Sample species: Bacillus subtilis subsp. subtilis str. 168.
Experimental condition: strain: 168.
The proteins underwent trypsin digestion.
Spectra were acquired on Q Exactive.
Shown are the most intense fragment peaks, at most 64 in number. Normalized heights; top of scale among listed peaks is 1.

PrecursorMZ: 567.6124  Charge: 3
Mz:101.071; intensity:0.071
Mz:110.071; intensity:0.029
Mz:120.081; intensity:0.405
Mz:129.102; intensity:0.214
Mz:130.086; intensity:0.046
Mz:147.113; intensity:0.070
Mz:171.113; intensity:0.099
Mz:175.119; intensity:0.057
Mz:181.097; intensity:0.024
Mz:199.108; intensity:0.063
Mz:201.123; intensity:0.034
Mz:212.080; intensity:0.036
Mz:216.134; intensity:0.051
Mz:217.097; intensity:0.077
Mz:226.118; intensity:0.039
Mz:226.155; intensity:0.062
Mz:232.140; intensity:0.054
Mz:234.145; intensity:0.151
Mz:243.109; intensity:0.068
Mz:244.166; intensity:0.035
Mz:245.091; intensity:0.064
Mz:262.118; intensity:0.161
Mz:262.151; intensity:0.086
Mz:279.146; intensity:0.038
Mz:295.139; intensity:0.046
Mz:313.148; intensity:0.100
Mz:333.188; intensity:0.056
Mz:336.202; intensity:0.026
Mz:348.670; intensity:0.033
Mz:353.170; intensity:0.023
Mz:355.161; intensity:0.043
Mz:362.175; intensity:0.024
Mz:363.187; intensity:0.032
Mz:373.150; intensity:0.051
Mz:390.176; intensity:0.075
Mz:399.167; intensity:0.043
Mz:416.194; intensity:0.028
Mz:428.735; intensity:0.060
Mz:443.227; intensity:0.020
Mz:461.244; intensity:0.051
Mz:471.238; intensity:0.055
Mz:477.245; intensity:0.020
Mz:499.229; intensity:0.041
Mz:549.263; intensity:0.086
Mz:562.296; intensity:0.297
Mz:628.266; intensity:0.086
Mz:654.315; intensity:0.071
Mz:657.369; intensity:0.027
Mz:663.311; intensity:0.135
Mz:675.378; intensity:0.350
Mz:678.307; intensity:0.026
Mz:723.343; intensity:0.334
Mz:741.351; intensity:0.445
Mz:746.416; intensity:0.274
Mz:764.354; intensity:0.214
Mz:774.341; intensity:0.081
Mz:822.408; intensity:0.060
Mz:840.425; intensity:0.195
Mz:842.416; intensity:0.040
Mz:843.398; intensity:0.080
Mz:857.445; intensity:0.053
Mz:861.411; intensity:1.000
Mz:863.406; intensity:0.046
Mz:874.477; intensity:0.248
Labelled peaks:
y1 +K: 147.113
y2 +S: 234.145
y3 +E: 363.187
y4 +W: 549.263
y5 +N: 663.311
y6 +T: 764.354
y7 +P: 861.411
b2 +KP: 226.155
b6: 654.315
b7 +S: 741.351
b8 +V: 840.425
y1-H2O: 129.102
y1-NH3: 130.086
y2-H2O: 216.134
y7-H2O: 843.398
b3-H2O: 336.202
b7-H2O: 723.343
b7-H2O(2+): 362.175
b8-H2O: 822.408
PT-CO internal: 171.113
PT-H2O internal: 181.097
PT internal: 199.108
PQ internal: 226.118
PTN-H2O internal: 295.139
PTN internal: 313.148
PQE internal: 355.161
PTNW internal: 499.229
Imm-Q: 101.071
Sequence: KPQENGSVPTNWESK
Probability: 0.99
Modified residues: none; From protein: Trehalose-6-phosphate hydrolase (treA, P39795); Position in protein: 133-147; Organism: Bacillus subtilis; Order taken from the database: K1-P2, Q3-G6